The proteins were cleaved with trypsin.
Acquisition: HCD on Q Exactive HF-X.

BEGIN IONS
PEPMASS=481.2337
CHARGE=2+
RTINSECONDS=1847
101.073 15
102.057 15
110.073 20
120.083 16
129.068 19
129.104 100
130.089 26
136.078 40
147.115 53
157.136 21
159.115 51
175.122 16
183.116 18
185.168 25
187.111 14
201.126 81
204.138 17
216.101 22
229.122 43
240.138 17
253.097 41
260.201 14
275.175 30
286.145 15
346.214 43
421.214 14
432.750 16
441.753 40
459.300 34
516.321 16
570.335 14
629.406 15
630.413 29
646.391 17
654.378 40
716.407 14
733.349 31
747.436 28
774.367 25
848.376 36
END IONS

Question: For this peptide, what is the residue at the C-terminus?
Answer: It is lysine (K).

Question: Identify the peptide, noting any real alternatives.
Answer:
1. LDDADLDGK	99%

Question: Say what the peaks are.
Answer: 129.104: y1-H2O; 130.089: y1-NH3; 147.115: y1; 187.111: y2-NH3; 201.126: a2; 204.138: y2; 229.122: b2; 286.145: int LDG; 733.349: y7; 848.376: y8

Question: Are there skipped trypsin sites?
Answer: It has none.

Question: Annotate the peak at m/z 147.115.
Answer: The peak at m/z 147.115 is assigned to y1, which represents the last residue (K), charge 1+.